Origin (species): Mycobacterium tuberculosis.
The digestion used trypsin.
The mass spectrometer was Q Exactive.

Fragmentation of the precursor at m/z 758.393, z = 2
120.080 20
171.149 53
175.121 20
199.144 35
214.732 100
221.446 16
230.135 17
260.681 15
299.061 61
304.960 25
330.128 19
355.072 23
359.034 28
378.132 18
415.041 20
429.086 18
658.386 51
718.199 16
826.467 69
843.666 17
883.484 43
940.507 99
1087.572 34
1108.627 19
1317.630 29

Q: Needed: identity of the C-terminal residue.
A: The residue is arginine (R).

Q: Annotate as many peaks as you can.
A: 175.121: y1, 658.386: y6, 826.467: y8, 883.484: y9, 940.507: y10, 1087.572: y11, 1317.630: y13, 199.144: b2, 171.149: a2, 330.128: internal VDD, 120.080: F immonium

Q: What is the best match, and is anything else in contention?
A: VVDDFGGPAPTATIR
Reliability: 99%